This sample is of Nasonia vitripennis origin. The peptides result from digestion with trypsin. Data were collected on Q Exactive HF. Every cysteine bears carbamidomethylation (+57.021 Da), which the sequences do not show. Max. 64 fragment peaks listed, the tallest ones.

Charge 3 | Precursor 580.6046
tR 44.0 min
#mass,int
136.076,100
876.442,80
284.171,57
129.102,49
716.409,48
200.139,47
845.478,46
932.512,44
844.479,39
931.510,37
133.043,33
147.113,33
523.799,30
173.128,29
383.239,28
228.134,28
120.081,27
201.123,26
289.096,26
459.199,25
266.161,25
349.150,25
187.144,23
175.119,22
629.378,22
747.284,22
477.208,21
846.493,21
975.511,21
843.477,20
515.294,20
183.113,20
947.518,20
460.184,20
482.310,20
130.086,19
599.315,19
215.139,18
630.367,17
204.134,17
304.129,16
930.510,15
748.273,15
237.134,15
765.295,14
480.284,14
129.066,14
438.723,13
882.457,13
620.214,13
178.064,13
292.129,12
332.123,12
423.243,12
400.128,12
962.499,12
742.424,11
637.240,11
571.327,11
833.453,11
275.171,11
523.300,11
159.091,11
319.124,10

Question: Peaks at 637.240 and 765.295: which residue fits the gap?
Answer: Delta = 128.055; match: glutamine (Q) (residue mass 128.059).

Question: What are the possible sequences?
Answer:
1. QGYQCQVCSFVVHK (0.99)

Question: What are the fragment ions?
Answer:
  147.113 y1
  284.171 y2
  383.239 y3
  482.310 y4
  629.378 y5
  716.409 y6
  876.442 y7
  438.723 y7++
  975.511 y8
  349.150 b3
  477.208 b4
  637.240 b5
  765.295 b6
  129.102 y1-H2O
  130.086 y1-NH3
  266.161 y2-H2O
  332.123 b3-NH3
  459.199 b4-H2O
  460.184 b4-NH3
  620.214 b5-NH3
  747.284 b6-H2O
  748.273 b6-NH3
  200.139 internal QV-CO
  228.134 internal QV
  237.134 internal VH
  289.096 internal QC
  292.129 internal YQ
  120.081 immonium F
  133.043 immonium C(cam)
  136.076 immonium Y

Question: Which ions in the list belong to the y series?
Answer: y1, y2, y3, y4, y5, y6, y7 and y8.

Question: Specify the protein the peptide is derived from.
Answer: Protein kinase C (100116629, A0A7M7LQG2), residues 70 to 83.